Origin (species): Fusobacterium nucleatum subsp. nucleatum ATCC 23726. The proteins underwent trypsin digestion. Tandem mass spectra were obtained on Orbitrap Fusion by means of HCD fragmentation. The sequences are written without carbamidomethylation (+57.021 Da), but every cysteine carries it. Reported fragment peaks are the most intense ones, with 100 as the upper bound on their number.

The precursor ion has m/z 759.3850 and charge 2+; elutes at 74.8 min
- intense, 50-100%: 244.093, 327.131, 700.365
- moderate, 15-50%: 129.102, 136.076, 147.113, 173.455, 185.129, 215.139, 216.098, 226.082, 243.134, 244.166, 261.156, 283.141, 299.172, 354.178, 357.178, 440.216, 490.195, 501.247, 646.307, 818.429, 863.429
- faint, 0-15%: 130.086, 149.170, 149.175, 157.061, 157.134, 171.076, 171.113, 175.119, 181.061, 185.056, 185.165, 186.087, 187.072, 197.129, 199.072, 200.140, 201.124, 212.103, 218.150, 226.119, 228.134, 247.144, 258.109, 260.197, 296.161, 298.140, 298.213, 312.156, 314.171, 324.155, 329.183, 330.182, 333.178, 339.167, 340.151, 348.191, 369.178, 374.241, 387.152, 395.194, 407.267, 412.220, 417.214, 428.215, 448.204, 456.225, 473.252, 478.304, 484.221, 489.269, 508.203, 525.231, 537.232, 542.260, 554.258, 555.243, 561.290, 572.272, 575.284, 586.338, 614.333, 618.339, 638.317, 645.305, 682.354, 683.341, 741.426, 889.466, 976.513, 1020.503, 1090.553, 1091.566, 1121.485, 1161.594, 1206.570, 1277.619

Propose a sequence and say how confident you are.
{"NELANLYPNDINK": "99%"}

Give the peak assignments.
y1-H2O = 129.102, y1-NH3 = 130.086, imm(Y) = 136.076, y1 = 147.113, a2 = 216.098, b2-H2O = 226.082, b2 = 244.093, y2 = 261.156, ELA-H2O internal = 296.161, LAN internal = 299.172, ELA internal = 314.171, PND internal = 327.131, a3 = 329.183, b3-H2O = 339.167, b3-NH3 = 340.151, b3 = 357.178, y3 = 374.241, b4 = 428.215, PNDI internal = 440.216, y4 = 489.269, YPND internal = 490.195, b5-NH3 = 525.231, b5 = 542.260, PNDIN internal = 554.258, b6-NH3 = 638.317, y6-H2O = 682.354, y6-NH3 = 683.341, y6 = 700.365, y7 = 863.429, y8 = 976.513, y9 = 1090.553, y9 M+1 = 1091.566, y10 = 1161.594

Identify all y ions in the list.
y1, y2, y3, y4, y6, y7, y8, y9 and y10.